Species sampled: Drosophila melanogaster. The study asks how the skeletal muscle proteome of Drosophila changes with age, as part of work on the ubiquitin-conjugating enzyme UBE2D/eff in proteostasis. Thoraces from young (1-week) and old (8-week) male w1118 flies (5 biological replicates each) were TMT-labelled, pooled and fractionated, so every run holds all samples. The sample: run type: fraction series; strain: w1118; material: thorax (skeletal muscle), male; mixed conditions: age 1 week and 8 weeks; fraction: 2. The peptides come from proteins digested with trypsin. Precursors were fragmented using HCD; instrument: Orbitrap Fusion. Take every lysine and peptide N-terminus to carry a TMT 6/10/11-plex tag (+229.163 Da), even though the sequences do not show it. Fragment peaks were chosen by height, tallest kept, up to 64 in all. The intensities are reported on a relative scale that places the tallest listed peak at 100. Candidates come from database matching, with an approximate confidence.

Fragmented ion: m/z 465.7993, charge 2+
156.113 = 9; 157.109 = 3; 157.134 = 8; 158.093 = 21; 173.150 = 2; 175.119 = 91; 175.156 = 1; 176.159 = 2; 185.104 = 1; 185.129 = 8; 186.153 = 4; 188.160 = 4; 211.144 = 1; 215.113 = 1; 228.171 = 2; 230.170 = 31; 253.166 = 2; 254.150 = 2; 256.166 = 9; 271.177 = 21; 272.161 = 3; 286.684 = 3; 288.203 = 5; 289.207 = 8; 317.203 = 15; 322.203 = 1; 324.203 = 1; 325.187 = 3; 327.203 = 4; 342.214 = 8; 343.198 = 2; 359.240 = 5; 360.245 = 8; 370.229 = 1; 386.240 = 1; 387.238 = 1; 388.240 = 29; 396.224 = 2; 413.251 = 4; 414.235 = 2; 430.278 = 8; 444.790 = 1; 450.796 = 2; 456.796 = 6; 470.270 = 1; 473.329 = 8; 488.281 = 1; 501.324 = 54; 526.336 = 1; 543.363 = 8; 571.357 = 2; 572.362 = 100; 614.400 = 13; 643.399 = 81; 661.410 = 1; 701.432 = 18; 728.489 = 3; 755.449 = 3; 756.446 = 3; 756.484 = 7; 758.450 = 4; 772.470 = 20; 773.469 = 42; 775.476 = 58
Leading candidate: SALAAIR, 0.65; SALAALR, 0.35
The sequence fits with Ile and with Leu.
Peaks accounted for for the leading candidate:
156.113 = 9 ?; 157.109 = 3 y1-H2O; 157.134 = 8 internal-AL-CO; 158.093 = 21 y1-NH3; 173.150 = 2 ?; 175.119 = 91 y1; 175.156 = 1 ?; 176.159 = 2 ?; 185.104 = 1 ?; 185.129 = 8 internal-AL; 186.153 = 4 ?; 188.160 = 4 ?; 211.144 = 1 ?; 215.113 = 1 ?; 228.171 = 2 ?; 230.170 = 31 intact tag; 253.166 = 2 ?; 254.150 = 2 ?; 256.166 = 9 internal-ALA; 271.177 = 21 y2-NH3; 272.161 = 3 ?; 286.684 = 3 ?; 288.203 = 5 y2; 289.207 = 8 a1; 317.203 = 15 b1; 322.203 = 1 ?; 324.203 = 1 ?; 325.187 = 3 ?; 327.203 = 4 internal-ALAA; 342.214 = 8 y3-NH3; 343.198 = 2 ?; 359.240 = 5 y3; 360.245 = 8 a2; 370.229 = 1 b2-H2O; 386.240 = 1 ?; 387.238 = 1 ?; 388.240 = 29 b2; 396.224 = 2 ?; 413.251 = 4 y4-NH3; 414.235 = 2 ?; 430.278 = 8 y4; 444.790 = 1 ?; 450.796 = 2 ?; 456.796 = 6 precursor-H2O^2; 470.270 = 1 ?; 473.329 = 8 a3; 488.281 = 1 ?; 501.324 = 54 b3; 526.336 = 1 y5-NH3; 543.363 = 8 y5; 571.357 = 2 ?; 572.362 = 100 b4; 614.400 = 13 y6; 643.399 = 81 b5; 661.410 = 1 ?; 701.432 = 18 ?; 728.489 = 3 a6; 755.449 = 3 ?; 756.446 = 3 ?; 756.484 = 7 b6; 758.450 = 4 ?; 772.470 = 20 ?; 773.469 = 42 ?; 775.476 = 58 ?